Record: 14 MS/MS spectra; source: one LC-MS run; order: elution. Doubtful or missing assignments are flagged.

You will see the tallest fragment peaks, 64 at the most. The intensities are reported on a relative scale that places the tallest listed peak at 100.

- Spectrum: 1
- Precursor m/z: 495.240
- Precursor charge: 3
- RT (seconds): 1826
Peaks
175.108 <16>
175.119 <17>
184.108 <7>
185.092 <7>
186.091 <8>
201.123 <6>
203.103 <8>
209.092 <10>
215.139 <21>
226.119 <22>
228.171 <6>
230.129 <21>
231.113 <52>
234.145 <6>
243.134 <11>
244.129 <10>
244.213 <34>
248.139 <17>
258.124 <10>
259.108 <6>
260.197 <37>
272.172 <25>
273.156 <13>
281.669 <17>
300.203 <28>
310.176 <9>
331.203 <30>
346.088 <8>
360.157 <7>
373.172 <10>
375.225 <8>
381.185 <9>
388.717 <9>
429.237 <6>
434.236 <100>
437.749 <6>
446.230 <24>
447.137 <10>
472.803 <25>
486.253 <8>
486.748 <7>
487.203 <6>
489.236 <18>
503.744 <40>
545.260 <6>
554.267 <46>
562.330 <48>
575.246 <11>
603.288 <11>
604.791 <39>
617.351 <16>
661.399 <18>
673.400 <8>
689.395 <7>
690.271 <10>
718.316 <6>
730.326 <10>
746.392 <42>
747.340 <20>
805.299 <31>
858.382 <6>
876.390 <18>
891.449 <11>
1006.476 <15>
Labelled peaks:
175.12 y1 +R
434.24 y4 +GTT
562.33 y5 +K
281.67 y5(2+)
661.40 y6 +V
331.20 y6(2+)
388.72 y7(2+) +D
891.45 y8 +D
446.23 y8(2+)
1006.48 y9 +D
503.74 y9(2+)
554.27 y10(2+) +T
604.79 y11(2+) +T
273.16 y5-NH3(2+)
545.26 y10-H2O(2+)
258.12 b2-H2O
259.11 b2-NH3
360.16 b3-NH3
575.25 b5-H2O
690.27 b6-H2O
805.30 b7-H2O
248.14 a2
489.24 parent-H2O(3+)
175.11 int TT-CO
185.09 int TT-H2O
203.10 int TT
228.17 int VK
346.09 int DDD
447.14 int TDDD
Candidate: QFTTDDDVKGTTR
Confidence in the match: 0.99
PTMs: none
Explained intensity: 53%

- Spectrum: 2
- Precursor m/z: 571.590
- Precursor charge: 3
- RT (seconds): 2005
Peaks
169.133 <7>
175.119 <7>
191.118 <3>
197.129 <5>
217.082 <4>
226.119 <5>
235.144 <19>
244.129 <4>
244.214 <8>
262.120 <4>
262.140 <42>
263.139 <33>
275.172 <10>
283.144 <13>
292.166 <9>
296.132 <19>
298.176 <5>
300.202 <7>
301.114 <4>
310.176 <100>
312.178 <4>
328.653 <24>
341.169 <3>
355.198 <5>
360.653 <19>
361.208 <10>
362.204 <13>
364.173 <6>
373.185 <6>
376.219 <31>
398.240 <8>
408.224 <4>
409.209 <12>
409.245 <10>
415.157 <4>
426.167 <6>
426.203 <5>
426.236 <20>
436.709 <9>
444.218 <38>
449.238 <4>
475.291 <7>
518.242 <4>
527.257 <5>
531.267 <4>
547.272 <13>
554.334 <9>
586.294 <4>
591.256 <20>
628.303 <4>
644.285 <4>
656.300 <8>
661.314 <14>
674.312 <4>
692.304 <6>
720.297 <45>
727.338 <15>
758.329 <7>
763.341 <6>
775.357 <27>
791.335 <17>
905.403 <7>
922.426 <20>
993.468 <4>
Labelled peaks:
262.14 y2 +DK
361.21 y3 +V
547.27 y5 +GE
661.31 y6 +N
775.36 y7 +N
922.43 y8 +F
993.47 y9 +A
373.19 b3 +RSE
444.22 b4 +A
591.26 b5 +M[+15.9949]
296.13 b5(2+)
720.30 b6 +E
360.65 b6(2+)
791.34 b7 +A
244.13 y2-H2O
644.29 y6-NH3
758.33 y7-NH3
905.40 y8-NH3
527.26 b5-CH4SO
656.30 b6-CH4SO
727.34 b7-CH4SO
692.30 a6
763.34 a7
301.11 int NGE
415.16 int NNGE
Candidate: RSEAM[+15.9949]EAFNNGEVDK
Confidence in the match: 0.99
PTMs: oxidation on M5
Explained intensity: 45%

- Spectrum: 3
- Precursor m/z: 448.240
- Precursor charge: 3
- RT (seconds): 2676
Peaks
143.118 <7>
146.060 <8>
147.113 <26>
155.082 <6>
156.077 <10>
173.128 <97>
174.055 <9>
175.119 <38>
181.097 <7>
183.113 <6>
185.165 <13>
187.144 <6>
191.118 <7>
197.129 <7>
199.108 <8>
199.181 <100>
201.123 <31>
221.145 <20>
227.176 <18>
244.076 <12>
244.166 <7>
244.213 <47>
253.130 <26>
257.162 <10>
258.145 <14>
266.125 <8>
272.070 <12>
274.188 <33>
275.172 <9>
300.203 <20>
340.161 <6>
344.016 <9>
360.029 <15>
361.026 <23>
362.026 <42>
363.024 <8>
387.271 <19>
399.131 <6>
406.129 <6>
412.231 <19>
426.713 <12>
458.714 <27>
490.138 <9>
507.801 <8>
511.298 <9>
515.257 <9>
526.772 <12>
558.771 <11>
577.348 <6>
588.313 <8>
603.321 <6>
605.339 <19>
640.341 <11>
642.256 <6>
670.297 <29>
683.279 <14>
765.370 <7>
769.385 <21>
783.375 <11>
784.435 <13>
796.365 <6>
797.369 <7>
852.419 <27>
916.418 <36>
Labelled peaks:
147.11 y1 +K
275.17 y2 +Q
412.23 y3 +H
511.30 y4 +V
640.34 y5 +E
769.39 y6 +E
916.42 y7 +M[+15.9949]
458.71 y7(2+)
515.26 y8(2+) +I
558.77 y9(2+) +S
227.18 b2 +LI
257.16 y2-H2O
258.15 y2-NH3
852.42 y7-CH4SO
426.71 y7-CH4SO(2+)
526.77 y9-CH4SO(2+)
199.18 a2
406.13 int M[+15.9949]EE
Candidate: LISIM[+15.9949]EEVHQK
Confidence in the match: 0.99
PTMs: oxidation on M5
Explained intensity: 34%

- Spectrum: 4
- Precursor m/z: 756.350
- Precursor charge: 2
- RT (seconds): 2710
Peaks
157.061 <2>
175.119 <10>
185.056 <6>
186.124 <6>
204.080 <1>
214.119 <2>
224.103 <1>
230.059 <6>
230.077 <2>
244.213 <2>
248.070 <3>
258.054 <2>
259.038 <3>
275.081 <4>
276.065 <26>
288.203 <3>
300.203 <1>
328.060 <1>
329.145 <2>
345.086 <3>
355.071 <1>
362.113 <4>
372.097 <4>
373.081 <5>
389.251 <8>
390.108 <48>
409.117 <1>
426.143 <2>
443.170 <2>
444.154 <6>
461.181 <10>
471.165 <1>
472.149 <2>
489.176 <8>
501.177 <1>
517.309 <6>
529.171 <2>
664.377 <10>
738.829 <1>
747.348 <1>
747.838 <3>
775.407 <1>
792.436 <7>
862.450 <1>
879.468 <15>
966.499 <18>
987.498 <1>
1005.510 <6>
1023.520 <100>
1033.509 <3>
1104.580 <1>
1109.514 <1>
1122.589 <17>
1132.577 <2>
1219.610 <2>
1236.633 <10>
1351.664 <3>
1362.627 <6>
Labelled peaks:
175.12 y1 +R
288.20 y2 +I
389.25 y3 +T
517.31 y4 +Q
664.38 y5 +F
792.44 y6 +Q
879.47 y7 +S
966.50 y8 +S
1023.52 y9 +G
1122.59 y10 +V
1236.63 y11 +N
1351.66 y12 +D
276.07 b2 +C[+57.0215]D
390.11 b3 +N
489.18 b4 +V
775.41 y6-NH3
1005.51 y9-H2O
1104.58 y10-H2O
1219.61 y11-NH3
258.05 b2-H2O
372.10 b3-H2O
373.08 b3-NH3
471.17 b4-H2O
472.15 b4-NH3
529.17 b5-NH3
248.07 a2
362.11 a3
461.18 a4
747.35 parent-H2O(2+)
747.84 parent-NH3(2+)
186.12 int NV-CO
214.12 int NV
230.08 int DN
329.15 int DNV
Candidate: C[+57.0215]DNVGSSQFQTIR
Confidence in the match: 0.99
PTMs: carbamidomethylation on C1
Explained intensity: 85%

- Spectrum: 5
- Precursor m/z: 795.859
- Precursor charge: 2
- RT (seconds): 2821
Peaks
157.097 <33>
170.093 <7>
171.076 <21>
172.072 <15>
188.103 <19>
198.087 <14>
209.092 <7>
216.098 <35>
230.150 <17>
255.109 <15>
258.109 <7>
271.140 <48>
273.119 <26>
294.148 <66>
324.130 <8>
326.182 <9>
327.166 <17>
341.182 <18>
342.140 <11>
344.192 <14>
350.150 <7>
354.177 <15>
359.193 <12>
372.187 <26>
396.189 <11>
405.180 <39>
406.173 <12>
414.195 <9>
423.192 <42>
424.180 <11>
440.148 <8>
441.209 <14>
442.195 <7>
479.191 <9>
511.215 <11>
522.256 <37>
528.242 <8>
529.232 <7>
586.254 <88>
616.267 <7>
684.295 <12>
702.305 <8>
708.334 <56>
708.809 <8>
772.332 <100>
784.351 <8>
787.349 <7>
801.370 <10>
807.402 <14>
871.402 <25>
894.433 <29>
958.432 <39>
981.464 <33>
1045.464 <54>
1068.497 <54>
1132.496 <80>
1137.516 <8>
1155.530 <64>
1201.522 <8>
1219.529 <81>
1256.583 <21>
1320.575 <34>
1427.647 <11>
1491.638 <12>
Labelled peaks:
294.15 y2 +M[+15.9949]K
423.19 y3 +E
586.25 y4 +Y
772.33 y5 +W
871.40 y6 +V
958.43 y7 +S
1045.46 y8 +S
1132.50 y9 +S
1219.53 y10 +S
1320.58 y11 +T
1491.64 y13 +GN
157.10 b2 +VG
271.14 b3 +N
372.19 b4 +T
230.15 y2-CH4SO
359.19 y3-CH4SO
405.18 y3-H2O
522.26 y4-CH4SO
708.33 y5-CH4SO
807.40 y6-CH4SO
894.43 y7-CH4SO
981.46 y8-CH4SO
1068.50 y9-CH4SO
1155.53 y10-CH4SO
1201.52 y10-H2O
1256.58 y11-CH4SO
708.81 y12-H2O(2+)
1427.65 y13-CH4SO
354.18 b4-H2O
441.21 b5-H2O
442.20 b5-NH3
528.24 b6-H2O
702.31 b8-H2O
801.37 b9-H2O
344.19 a4
787.35 parent-NH3(2+)
172.07 int GN
188.10 int NT-CO
198.09 int NT-H2O
216.10 int NT
255.11 int GNT-H2O
273.12 int GNT
350.15 int WY
440.15 int YEM[+15.9949]
479.19 int WYE
Candidate: VGNTSSSSVWYEM[+15.9949]K
Confidence in the match: 0.99
PTMs: oxidation on M13
Explained intensity: 87%

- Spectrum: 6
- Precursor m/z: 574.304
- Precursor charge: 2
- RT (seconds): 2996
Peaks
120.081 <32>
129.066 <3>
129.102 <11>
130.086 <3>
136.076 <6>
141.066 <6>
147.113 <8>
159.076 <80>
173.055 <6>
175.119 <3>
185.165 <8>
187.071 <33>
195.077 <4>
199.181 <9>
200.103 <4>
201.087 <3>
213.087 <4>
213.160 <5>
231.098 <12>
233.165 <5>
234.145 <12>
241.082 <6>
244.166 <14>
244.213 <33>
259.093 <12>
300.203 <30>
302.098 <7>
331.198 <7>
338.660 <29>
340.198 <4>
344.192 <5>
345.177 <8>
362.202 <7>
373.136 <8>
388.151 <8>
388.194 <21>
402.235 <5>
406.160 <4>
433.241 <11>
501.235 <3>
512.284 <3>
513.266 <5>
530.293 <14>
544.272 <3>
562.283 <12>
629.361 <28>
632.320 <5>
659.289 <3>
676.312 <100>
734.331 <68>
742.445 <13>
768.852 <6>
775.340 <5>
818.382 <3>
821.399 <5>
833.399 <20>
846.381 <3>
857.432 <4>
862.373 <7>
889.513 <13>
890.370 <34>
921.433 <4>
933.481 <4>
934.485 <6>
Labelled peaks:
147.11 y1 +K
244.17 y2 +P
331.20 y3 +S
402.24 y4 +A
530.29 y5 +Q
629.36 y6 +V
742.45 y7 +L
889.51 y8 +F
259.09 b2 +EE
406.16 b3 +F
129.10 y1-H2O
130.09 y1-NH3
512.28 y5-H2O
513.27 y5-NH3
241.08 b2-H2O
388.15 b3-H2O
501.24 b4-H2O
231.10 a2
120.08 immonium F
Candidate: EEFLVQASPK
Confidence in the match: 0.99
PTMs: none
Explained intensity: 24%

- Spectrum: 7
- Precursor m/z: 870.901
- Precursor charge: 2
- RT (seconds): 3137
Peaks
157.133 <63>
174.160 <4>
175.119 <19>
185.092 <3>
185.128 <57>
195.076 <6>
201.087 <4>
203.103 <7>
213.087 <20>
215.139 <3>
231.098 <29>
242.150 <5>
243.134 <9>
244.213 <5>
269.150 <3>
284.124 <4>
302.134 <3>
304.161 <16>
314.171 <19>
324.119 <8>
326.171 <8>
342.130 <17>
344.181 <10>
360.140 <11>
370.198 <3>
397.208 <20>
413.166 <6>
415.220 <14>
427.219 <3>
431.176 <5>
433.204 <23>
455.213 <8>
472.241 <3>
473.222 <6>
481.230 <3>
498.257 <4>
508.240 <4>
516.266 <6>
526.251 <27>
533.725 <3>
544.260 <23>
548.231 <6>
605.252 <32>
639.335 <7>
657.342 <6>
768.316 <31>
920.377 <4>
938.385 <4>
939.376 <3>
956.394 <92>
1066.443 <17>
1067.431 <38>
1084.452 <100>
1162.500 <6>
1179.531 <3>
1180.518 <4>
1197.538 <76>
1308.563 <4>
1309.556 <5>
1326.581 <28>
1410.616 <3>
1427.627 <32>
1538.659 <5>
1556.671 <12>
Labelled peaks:
175.12 y1 +R
304.16 y2 +E
433.20 y3 +E
548.23 y4 +D
605.25 y5 +G
768.32 y6 +Y
956.39 y8 +ST
1084.45 y9 +Q
1197.54 y10 +I
1326.58 y11 +E
1427.63 y12 +T
1556.67 y13 +E
185.13 b2 +AL
314.17 b3 +E
415.22 b4 +T
544.26 b5 +E
657.34 b6 +I
938.39 y8-H2O
939.38 y8-NH3
1066.44 y9-H2O
1067.43 y9-NH3
533.73 y9-H2O(2+)
1179.53 y10-H2O
1180.52 y10-NH3
1308.56 y11-H2O
1309.56 y11-NH3
1538.66 y13-H2O
397.21 b4-H2O
526.25 b5-H2O
639.34 b6-H2O
157.13 a2
516.27 a5
203.10 int ET-CO
213.09 int ET-H2O
215.14 int LE-CO
231.10 int ET
242.15 int IQ
243.13 int LE
326.17 int LET-H2O
342.13 int ETE-H2O
344.18 int LET
360.14 int ETE
472.24 int TEIQ
473.22 int LETE
Candidate: ALETEIQSTYGDEER
Confidence in the match: 0.99
PTMs: none
Explained intensity: 91%

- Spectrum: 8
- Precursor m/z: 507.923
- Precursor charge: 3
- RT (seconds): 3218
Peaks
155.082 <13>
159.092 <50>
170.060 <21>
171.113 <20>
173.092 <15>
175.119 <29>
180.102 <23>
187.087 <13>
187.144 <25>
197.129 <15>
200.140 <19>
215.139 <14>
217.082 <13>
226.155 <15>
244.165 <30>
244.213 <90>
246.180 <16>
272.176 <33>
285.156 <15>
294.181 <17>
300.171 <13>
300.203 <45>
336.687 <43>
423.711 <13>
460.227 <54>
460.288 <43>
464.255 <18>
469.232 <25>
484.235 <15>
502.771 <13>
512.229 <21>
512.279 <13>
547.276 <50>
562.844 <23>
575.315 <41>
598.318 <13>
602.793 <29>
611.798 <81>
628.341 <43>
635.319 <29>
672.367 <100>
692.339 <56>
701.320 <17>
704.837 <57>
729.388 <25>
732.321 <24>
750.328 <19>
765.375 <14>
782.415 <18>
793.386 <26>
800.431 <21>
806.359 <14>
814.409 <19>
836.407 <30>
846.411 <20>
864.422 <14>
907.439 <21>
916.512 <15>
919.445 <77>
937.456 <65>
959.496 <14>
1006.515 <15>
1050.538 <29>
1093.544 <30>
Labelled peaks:
294.18 y2 +FK
836.41 y6
907.44 y7 +A
1006.52 y8 +V
1093.54 y9 +S
547.28 y9(2+)
611.80 y10(2+) +E
704.84 y11(2+) +W
300.17 b2 +IW
602.79 y10-H2O(2+)
1050.54 b9-H2O
272.18 a2
159.09 immonium W
Candidate: IWESVARPEC[+57.0215]FK
Confidence in the match: 0.99
PTMs: carbamidomethylation on C10
Explained intensity: 25%
Probably mixed in: KEDEFTVPDSVVR (3+, m/z 507.59): y1 175.12, y4 460.29, y5 575.32, y6 672.37, b6 750.33

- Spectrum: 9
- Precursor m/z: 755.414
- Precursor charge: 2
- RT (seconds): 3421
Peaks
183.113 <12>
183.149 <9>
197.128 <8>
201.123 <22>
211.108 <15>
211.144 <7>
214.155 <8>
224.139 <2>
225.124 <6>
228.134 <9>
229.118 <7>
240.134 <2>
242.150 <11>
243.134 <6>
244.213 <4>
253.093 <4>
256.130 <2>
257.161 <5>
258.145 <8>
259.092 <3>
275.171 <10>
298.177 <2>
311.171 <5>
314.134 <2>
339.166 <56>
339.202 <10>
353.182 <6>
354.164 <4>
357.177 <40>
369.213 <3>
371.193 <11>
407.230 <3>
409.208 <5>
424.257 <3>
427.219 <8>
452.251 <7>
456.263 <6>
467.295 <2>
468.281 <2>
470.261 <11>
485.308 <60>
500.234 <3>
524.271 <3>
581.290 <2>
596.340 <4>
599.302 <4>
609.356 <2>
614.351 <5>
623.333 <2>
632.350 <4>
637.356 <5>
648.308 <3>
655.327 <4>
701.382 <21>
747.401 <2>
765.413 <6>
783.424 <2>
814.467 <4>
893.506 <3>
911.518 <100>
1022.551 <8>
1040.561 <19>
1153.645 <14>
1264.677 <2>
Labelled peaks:
275.17 y2 +QK
485.31 y4 +PI
614.35 y5 +E
701.38 y6 +S
814.47 y7 +I
911.52 y8 +P
456.26 y8(2+)
1040.56 y9 +E
1153.65 y10 +L
229.12 b2 +EV
357.18 b3 +Q
470.26 b4 +L
599.30 b5 +E
257.16 y2-H2O
258.15 y2-NH3
467.30 y4-H2O
468.28 y4-NH3
596.34 y5-H2O
893.51 y8-H2O
1022.55 y9-H2O
1264.68 y11-NH3
632.35 y11-H2O(2+)
211.11 b2-H2O
339.17 b3-H2O
452.25 b4-H2O
581.29 b5-H2O
201.12 a2
183.15 int PI-CO
211.14 int PI
214.16 int QL-CO
225.12 int LE-H2O
228.13 int VQ
242.15 int QL
243.13 int LE
298.18 int PIS
314.13 int SEP
339.20 int PIQ
353.18 int QLE-H2O
371.19 int QLE
427.22 int EPIS
524.27 int PISEP
637.36 int PISEPI
Candidate: EVQLEPISEPIQK
Confidence in the match: 0.99
PTMs: none
Explained intensity: 87%

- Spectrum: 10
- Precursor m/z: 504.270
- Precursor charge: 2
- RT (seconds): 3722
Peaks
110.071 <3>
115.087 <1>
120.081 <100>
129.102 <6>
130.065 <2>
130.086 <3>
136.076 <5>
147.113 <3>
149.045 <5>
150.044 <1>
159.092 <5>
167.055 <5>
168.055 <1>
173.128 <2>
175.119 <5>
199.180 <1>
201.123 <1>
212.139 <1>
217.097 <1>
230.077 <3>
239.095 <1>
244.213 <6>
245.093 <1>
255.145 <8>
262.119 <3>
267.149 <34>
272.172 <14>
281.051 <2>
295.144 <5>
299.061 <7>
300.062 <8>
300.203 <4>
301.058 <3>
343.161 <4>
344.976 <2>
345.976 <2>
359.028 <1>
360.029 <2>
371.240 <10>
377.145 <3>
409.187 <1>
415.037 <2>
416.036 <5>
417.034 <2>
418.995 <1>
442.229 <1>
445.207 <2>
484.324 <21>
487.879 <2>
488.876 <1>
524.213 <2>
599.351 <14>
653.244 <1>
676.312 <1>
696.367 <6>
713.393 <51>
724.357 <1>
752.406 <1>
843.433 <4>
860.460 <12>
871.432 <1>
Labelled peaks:
175.12 y1 +R
272.17 y2 +P
371.24 y3 +V
484.32 y4 +I
599.35 y5 +D
713.39 y6 +N
860.46 y7 +F
295.14 b2 +FF
409.19 b3 +N
524.21 b4 +D
255.15 y2-NH3
696.37 y6-NH3
843.43 y7-NH3
267.15 a2
230.08 int ND
262.12 int FN
343.16 int NDI
377.15 int FND
442.23 int NDIV
120.08 immonium F
Candidate: FFNDIVPR
Confidence in the match: 0.99
PTMs: none
Explained intensity: 74%

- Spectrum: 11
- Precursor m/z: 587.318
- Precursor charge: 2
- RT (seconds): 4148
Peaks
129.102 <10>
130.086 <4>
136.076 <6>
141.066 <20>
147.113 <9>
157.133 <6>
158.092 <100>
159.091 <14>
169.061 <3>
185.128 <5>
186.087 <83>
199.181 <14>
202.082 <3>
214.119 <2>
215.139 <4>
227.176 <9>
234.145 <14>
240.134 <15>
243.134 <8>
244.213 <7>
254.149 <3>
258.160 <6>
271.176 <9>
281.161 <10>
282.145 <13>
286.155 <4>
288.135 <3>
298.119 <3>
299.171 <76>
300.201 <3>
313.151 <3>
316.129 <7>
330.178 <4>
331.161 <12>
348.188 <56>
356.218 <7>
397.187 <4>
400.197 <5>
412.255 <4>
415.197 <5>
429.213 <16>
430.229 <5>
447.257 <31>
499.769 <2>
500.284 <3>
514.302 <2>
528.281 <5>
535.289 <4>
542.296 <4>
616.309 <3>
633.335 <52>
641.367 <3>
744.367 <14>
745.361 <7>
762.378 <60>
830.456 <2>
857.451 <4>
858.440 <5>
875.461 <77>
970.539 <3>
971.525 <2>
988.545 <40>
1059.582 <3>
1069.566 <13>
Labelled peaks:
147.11 y1 +K
234.15 y2 +S
348.19 y3 +N
447.26 y4 +V
633.34 y5 +W
762.38 y6 +E
875.46 y7 +L
988.55 y8 +L
1059.58 y9 +A
186.09 b2 +NA
299.17 b3 +L
412.26 b4 +L
129.10 y1-H2O
130.09 y1-NH3
330.18 y3-H2O
331.16 y3-NH3
430.23 y4-NH3
616.31 y5-NH3
744.37 y6-H2O
857.45 y7-H2O
858.44 y7-NH3
970.54 y8-H2O
971.53 y8-NH3
169.06 b2-NH3
281.16 b3-H2O
282.15 b3-NH3
158.09 a2
271.18 a3
157.13 int AL-CO
185.13 int AL
199.18 int LL-CO
202.08 int NS
214.12 int VN
215.14 int LE-CO
227.18 int LL
243.13 int LE
258.16 int WV-CO
286.16 int WV
288.14 int EW-CO
298.12 int EW-H2O
316.13 int EW
356.22 int LLE
397.19 int EWV-H2O
400.20 int WVN
415.20 int EWV
429.21 int LEW
528.28 int LEWV
542.30 int LLEW
159.09 immonium W
Candidate: NALLEWVNSK
Confidence in the match: 0.99
PTMs: none
Explained intensity: 90%

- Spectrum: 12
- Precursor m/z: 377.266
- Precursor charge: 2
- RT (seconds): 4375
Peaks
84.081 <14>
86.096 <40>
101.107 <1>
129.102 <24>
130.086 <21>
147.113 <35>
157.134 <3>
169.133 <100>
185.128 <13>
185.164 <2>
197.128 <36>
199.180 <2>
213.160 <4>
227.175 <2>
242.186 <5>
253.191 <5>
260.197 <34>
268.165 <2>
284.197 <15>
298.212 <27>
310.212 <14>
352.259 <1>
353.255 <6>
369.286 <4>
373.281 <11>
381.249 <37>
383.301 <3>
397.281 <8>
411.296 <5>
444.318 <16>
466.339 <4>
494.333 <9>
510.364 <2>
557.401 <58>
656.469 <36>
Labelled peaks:
147.11 y1 +K
260.20 y2 +L
373.28 y3 +L
444.32 y4 +A
557.40 y5 +I
656.47 y6 +V
197.13 b2 +PV
310.21 b3 +I
381.25 b4 +A
494.33 b5 +L
129.10 y1-H2O
130.09 y1-NH3
242.19 y2-H2O
169.13 a2
353.26 a4
466.34 a5
157.13 int IA-CO
185.13 int IA
185.16 int VI-CO
199.18 int LL-CO
213.16 int VI
227.18 int LL
284.20 int VIA
298.21 int IAL
397.28 int VIAL
411.30 int IALL
84.08 immonium K-NH3
86.10 immonium L/I
101.11 immonium K
Candidate: PVIALLK
Confidence in the match: 0.60
Next best: VPIALLK [0.10]

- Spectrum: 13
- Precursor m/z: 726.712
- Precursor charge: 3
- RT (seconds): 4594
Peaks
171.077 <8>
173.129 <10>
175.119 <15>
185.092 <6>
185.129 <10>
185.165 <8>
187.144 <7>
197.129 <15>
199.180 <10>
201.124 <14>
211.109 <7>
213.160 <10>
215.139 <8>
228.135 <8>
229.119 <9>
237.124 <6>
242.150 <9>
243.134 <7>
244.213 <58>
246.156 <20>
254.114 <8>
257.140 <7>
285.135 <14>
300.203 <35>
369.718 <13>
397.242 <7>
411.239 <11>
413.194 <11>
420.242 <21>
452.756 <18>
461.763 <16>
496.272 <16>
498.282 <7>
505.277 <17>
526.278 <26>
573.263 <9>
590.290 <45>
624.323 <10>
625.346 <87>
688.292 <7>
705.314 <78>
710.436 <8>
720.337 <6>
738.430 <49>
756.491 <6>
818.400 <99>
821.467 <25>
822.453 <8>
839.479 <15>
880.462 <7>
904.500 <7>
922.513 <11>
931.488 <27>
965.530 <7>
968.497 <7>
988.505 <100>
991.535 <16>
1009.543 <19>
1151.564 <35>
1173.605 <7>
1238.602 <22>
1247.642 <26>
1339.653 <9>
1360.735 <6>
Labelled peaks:
175.12 y1 +R
246.16 y2 +A
590.29 y5 +NTE
705.31 y6 +D
818.40 y7 +L
931.49 y8 +I
988.51 y9 +G
1151.56 y10 +Y
1238.60 y11 +S
1339.65 y12 +T
285.14 b2 +HF
413.19 b4 +GA
526.28 b5 +L
625.35 b6 +V
738.43 b7 +L
369.72 b7(2+)
839.48 b8 +T
420.24 b8(2+)
1247.64 b12
624.32 b12(2+)
1360.74 b13 +I
573.26 y5-NH3
688.29 y6-NH3
821.47 b8-H2O
411.24 b8-H2O(2+)
922.51 b9-H2O
461.76 b9-H2O(2+)
1009.54 b10-H2O
505.28 b10-H2O(2+)
257.14 a2
498.28 a5
710.44 a7
185.13 int AL
185.17 int LV-CO
187.14 int LT-CO
197.13 int LT-H2O
201.12 int LD-CO
213.16 int LV
215.14 int LT
229.12 int LD
242.15 int GAL
Candidate: HFGALVLTTSYGILDNTEAR
Confidence in the match: 0.99
PTMs: none
Explained intensity: 78%

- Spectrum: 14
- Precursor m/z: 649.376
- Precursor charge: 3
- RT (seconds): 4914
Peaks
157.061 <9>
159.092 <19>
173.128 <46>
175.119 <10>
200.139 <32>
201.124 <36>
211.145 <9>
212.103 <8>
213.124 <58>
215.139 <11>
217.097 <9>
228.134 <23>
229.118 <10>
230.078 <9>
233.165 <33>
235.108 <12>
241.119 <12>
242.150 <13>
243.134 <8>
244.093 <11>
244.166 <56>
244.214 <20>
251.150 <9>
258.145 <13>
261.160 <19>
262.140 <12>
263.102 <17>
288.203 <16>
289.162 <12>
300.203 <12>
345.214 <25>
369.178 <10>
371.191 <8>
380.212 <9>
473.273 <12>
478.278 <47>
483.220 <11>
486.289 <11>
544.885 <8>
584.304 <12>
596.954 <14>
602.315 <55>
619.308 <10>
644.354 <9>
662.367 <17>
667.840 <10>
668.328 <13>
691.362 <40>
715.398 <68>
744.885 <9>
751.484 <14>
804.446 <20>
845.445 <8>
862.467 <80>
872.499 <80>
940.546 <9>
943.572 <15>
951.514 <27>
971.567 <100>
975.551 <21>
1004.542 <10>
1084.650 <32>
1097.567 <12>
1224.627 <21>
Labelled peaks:
244.17 y2 +PK
345.21 y3 +T
473.27 y4 +Q
602.32 y5 +E
715.40 y6 +L
862.47 y7 +F
975.55 y8 +I
228.13 b2 +NI
478.28 b4 +IH
662.37 b6 +PS
380.21 b7(2+) +P
872.50 b8 +L
971.57 b9 +V
486.29 b9(2+)
1084.65 b10 +I
584.30 y5-H2O
845.45 y7-NH3
644.35 b6-H2O
200.14 a2
943.57 a9
211.15 int PL
215.14 int LE-CO
233.17 int IF-CO
243.13 int LE
251.15 int IH
261.16 int IF
371.19 int LEQ
Candidate: NIIHPSPLVIFLEQTPK
Confidence in the match: 0.99
PTMs: none
Explained intensity: 57%

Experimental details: The sample was taken from Entamoeba histolytica HM-1:IMSS. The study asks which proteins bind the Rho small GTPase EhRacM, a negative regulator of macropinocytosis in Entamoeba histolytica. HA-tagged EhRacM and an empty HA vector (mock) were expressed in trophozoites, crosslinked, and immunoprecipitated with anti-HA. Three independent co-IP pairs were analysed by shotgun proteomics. Experimental condition: strain: HM-1:IMSS; material: trophozoites; genotype: HA-EhRacM overexpression; treatment: DSP crosslinking; medium: BIS medium; extract: anti-HA co-immunoprecipitation eluate. Peptides were produced with trypsin as the protease. MS instrument: Orbitrap Fusion Lumos.